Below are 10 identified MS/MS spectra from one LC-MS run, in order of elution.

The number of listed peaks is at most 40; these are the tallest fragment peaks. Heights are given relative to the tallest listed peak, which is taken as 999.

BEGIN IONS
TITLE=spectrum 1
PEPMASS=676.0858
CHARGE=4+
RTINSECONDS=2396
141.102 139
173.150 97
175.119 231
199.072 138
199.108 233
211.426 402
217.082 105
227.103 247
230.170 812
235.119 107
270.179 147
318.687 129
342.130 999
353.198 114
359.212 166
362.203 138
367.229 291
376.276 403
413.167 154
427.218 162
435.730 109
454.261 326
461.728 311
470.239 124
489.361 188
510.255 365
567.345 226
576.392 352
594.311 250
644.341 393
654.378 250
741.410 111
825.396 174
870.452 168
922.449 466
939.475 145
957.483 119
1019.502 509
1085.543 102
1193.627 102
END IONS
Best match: [TMT6plex]-HSLSSESQAPEDIAPPGSSPHANR selected as M+1 - 0.99
Elemental formula: C110[13C]4H179N34[15N]O41 | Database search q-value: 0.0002 | Source protein: Epidermal growth factor receptor kinase substrate 8-like protein 2 (Eps8l2, Q99K30) | Taxon: Mus musculus
Assignments:
175.119 → y1
199.072 → internal SE-18
199.108 → internal PE-28
217.082 → internal SE
227.103 → internal PE
230.170 → whole tag
235.119 → internal PH
318.687 → b4-18^2
342.130 → internal PED
362.203 → b5-18^2
367.229 → b1
413.167 → internal APED
435.730 → b6^2
454.261 → b2
461.728 → y9^2
470.239 → b7-18^2
510.255 → y10^2
567.345 → b3
594.311 → y5
654.378 → b4
741.410 → b5
825.396 → y8
870.452 → b6
922.449 → y9
939.475 → b7-18
957.483 → b7
1019.502 → y10
1085.543 → b8

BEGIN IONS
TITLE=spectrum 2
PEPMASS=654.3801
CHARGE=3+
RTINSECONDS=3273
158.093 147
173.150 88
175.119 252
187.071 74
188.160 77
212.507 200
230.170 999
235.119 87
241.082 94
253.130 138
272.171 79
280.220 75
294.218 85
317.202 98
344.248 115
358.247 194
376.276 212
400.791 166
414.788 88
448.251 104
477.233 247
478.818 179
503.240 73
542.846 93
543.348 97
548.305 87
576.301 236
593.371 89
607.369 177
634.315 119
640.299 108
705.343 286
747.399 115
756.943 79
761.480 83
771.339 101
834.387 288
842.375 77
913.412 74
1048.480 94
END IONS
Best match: [TMT6plex]-K[TMT6plex]QLQQELGEVSSR selected as M+1 - 0.99
Elemental formula: C78[13C]8H148N22[15N]2O27 | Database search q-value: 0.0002 | Source protein: Apolipoprotein A-V (Apoa5, Q8C7G5) | Taxon: Mus musculus
Assignments:
158.093 → y1-17
175.119 → y1
230.170 → whole tag
294.218 → b1^2
358.247 → b2^2
414.788 → b3^2
448.251 → y4
478.818 → b4^2
542.846 → b5^2
543.348 → b5^2 iso1
607.369 → b6^2
634.315 → y6
747.399 → y7
756.943 → b9^2

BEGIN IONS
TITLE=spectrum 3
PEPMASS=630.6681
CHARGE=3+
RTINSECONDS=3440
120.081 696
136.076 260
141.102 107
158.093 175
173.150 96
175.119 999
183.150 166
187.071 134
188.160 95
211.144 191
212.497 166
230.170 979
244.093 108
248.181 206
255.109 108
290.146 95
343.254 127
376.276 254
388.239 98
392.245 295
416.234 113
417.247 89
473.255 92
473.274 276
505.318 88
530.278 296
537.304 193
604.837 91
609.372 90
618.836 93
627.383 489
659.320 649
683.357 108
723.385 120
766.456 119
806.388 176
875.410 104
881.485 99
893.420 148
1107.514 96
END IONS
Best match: [TMT6plex]-GEGGEFSVDRPIIER - 0.99
Elemental formula: C79[13C]4H133N22[15N]O27 | Precursor error: -1.1 ppm | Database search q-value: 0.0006 | Source protein: SERPINE1 mRNA-binding protein 1 (Serbp1, Q9CY58) | Taxon: Mus musculus
Assignments:
120.081 → Imm-F
158.093 → y1-17
175.119 → y1
183.150 → internal PI-28
187.071 → internal EG
211.144 → internal PI
230.170 → whole tag
244.093 → internal EGG
388.239 → a2
392.245 → y6^2
416.234 → b2
417.247 → y3
473.255 → b3
530.278 → b4
609.372 → y5-18
627.383 → y5
659.320 → b5
766.456 → y6-17
806.388 → b6
875.410 → b7-18
881.485 → y7-17
893.420 → b7
1107.514 → b9

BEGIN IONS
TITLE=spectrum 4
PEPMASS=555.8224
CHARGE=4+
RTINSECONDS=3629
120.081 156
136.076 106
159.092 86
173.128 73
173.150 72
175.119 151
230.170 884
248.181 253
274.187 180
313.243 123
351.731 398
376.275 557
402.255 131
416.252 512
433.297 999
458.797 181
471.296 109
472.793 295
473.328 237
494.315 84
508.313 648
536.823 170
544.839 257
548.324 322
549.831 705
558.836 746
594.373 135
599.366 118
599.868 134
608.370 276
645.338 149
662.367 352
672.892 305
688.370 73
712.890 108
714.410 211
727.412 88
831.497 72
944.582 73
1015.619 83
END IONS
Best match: [TMT6plex]-K[TMT6plex]DEIATVETINN[Deamidated]GK[TMT6plex] - 0.90
Elemental formula: C88[13C]12H169N20[15N]3O32 | Precursor error: -0.6 ppm | Source protein: 4-trimethylaminobutyraldehyde dehydrogenase (Aldh9a1, Q9JLJ2) | Taxon: Mus musculus
Assignments:
230.170 → whole tag
351.731 → b2^2
376.275 → y1
416.252 → b3^2
433.297 → y2
472.793 → b4^2
508.313 → b5^2
548.324 → y3
549.831 → b6-18^2
558.836 → b6^2
599.366 → b7-18^2
599.868 → b7-18^2 iso1
608.370 → b7^2
645.338 → y4-17
662.367 → y4
672.892 → b8^2
714.410 → b9-18^2
831.497 → b3
944.582 → b4
1015.619 → b5

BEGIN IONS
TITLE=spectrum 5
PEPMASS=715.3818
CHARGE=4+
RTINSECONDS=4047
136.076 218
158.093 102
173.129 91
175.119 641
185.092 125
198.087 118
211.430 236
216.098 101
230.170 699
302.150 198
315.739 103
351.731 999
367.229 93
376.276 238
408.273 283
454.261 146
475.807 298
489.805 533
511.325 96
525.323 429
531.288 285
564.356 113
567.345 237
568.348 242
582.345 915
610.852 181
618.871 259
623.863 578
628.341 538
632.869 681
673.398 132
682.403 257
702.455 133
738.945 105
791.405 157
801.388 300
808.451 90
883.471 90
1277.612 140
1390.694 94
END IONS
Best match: [TMT6plex]-HSLPSGLGLSETQITSHGFDSTK[TMT6plex] selected as M+1 - 0.85 or none of these - 0.15
Elemental formula: C119[13C]8H203N31[15N]2O41 | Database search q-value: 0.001 | Source protein: Arfaptin-1 (Arfip1, G5E8V9) | Taxon: Mus musculus
Assignments:
230.170 → whole tag
367.229 → b1
376.276 → y1
454.261 → b2
564.356 → y3
567.345 → b3
568.348 → b3 iso1
808.451 → b6
883.471 → y6

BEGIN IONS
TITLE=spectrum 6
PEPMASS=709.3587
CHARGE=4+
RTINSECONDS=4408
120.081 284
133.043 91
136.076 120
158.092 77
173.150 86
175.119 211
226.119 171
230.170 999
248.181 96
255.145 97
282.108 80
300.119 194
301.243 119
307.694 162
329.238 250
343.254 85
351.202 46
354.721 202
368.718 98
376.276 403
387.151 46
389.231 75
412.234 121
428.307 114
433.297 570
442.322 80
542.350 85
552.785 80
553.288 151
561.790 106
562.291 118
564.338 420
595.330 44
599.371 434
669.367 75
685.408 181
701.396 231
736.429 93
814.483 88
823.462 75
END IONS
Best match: [TMT6plex]-VVGGGHSPSDIAC[Carbamidomethyl]TDGFMIHMGK[TMT6plex] selected as M+3 - 0.99
Elemental formula: C116[13C]8H197N31[15N]2O36S3 | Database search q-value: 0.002 | Source protein: L-gulonolactone oxidase (Gulo, P58710) | Taxon: Mus musculus
Assignments:
120.081 → Imm-F
133.043 → Imm-C(cam)
230.170 → whole tag
282.108 → internal PSD-18
300.119 → internal PSD
301.243 → a1
329.238 → b1
351.202 → y4^2
368.718 → b6^2
376.276 → y1
387.151 → internal SPSD
412.234 → b7^2
428.307 → b2
433.297 → y2
542.350 → b4
552.785 → b10-18^2
553.288 → b10-18^2 iso1
561.790 → b10^2
562.291 → b10^2 iso1
564.338 → y3
599.371 → b5
701.396 → y4
736.429 → b6
814.483 → y5
823.462 → b7

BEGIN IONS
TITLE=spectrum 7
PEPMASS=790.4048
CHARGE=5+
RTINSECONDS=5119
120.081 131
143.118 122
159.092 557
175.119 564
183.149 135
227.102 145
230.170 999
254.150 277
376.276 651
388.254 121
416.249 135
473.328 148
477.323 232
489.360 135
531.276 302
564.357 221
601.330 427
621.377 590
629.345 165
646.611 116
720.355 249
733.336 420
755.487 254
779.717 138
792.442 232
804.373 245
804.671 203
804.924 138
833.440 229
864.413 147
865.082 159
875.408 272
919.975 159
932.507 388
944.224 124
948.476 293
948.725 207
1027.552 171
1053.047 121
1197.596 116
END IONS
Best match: [TMT6plex]-WDSDAAWGMDRVEEK[TMT6plex]EPEVTISSIRPISER selected as M+1 - 0.90
Elemental formula: C166[13C]8H274N44[15N]2O56S | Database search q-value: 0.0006 | Source protein: ADP-ribosylation factor GTPase-activating protein 2 (Arfgap2, Q99K28) | Taxon: Mus musculus
Assignments:
159.092 → Imm-W
175.119 → y1
230.170 → whole tag
388.254 → a1
416.249 → b1
531.276 → b2
601.330 → y5
733.336 → b4
792.442 → y14^2
804.373 → b5
875.408 → b6
1027.552 → y9-17

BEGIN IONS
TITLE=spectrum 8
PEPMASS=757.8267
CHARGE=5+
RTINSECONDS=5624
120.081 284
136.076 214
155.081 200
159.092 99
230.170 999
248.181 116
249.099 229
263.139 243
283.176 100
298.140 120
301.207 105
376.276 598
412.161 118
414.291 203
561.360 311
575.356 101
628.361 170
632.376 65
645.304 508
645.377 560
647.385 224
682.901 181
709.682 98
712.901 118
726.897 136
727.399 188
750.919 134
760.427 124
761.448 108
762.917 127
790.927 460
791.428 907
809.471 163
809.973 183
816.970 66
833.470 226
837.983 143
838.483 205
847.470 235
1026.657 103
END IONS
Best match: [TMT6plex]-ALFPVVLGHEC[Carbamidomethyl]AGIVESVGPGVTNFK[TMT6plex]PGDK[TMT6plex] selected as M+3 - 0.90
Elemental formula: C164[13C]12H280N39[15N]3O47S | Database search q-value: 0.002 | Source protein: All-trans-retinol dehydrogenase [NAD(+)] ADH4 (Adh4, Q9QYY9) | Taxon: Mus musculus
Assignments:
120.081 → Imm-F
155.081 → internal GP
230.170 → whole tag
301.207 → b1
376.276 → y1
414.291 → b2
561.360 → b3
575.356 → y6^2
632.376 → y7^2
645.377 → y4
682.901 → y8^2
726.897 → b11^2
727.399 → b11^2 iso1
790.927 → b13^2
791.428 → b13^2 iso1
809.471 → y11^2
809.973 → y11^2 iso1
837.983 → y12^2
838.483 → y12^2 iso1
847.470 → b14^2
1026.657 → b8

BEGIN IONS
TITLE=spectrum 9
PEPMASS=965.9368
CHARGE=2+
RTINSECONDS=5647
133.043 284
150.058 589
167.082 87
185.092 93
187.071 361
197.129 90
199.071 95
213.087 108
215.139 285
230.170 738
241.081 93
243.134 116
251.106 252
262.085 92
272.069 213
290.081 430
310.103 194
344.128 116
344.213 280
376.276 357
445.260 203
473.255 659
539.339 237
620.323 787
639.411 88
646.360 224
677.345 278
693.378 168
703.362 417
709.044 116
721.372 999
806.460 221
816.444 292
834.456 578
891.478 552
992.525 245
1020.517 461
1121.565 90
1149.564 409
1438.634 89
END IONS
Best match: [TMT6plex]-NEFTLGEEC[Carbamidomethyl]ELETM - 0.99
Elemental formula: C78[13C]4H128N17[15N]O31S2 | Precursor error: +2.7 ppm | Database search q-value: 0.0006 | Source protein: Fatty acid-binding protein, liver (Fabp1, P12710) | Taxon: Mus musculus
Assignments:
133.043 → Imm-C(cam)
150.058 → y1
187.071 → internal GE
197.129 → internal TL-18
215.139 → internal TL
230.170 → whole tag
243.134 → internal EL
251.106 → y2
262.085 → internal EC[Carbamidomethyl]-28
272.069 → internal EC[Carbamidomethyl]-18
290.081 → internal EC[Carbamidomethyl]
344.213 → b1
445.260 → a2
473.255 → b2
620.323 → b3
693.378 → a4
703.362 → b4-18
721.372 → b4
806.460 → a5
816.444 → b5-18
834.456 → b5
891.478 → b6
992.525 → a7
1020.517 → b7
1121.565 → a8
1149.564 → b8
1438.634 → b10

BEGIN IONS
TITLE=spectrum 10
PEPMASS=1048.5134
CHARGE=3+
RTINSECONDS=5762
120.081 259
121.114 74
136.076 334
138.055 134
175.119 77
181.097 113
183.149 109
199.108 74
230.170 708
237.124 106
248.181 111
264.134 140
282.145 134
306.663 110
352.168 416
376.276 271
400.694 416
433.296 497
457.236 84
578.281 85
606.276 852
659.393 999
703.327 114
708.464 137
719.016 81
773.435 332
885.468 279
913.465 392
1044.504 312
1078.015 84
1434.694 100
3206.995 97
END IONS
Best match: [TMT6plex]-DTC[Carbamidomethyl]PPLMLYNPTTYQMDVNPEGK[TMT6plex] selected as M+1 - 0.85 or [TMT6plex]-DTC[Carbamidomethyl]PPLMLYNPTTYQ[Deamidated]MDVNPEGK[TMT6plex] - 0.05
The 1 Da shift has two readings: isotope or deamidation.
Elemental formula: C132[13C]8H218N30[15N]2O43S3 | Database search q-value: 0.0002 | Source protein: Epidermal growth factor receptor (Egfr, Q01279) | Taxon: Mus musculus
Assignments for the first candidate:
136.076 → Imm-Y
181.097 → internal PT-18
199.108 → internal PT
230.170 → whole tag
376.276 → y1
433.296 → y2
578.281 → a3
606.276 → b3
659.393 → y4
703.327 → b4
773.435 → y5
885.468 → a6
913.465 → b6
1044.504 → b7
1434.694 → b10

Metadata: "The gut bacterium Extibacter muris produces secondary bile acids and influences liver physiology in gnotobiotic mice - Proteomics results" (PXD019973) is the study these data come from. The sample is from Mus musculus. Conditions of this sample: material: liver. Digestion was done with trypsin. Note that the instrument was Q Exactive HF.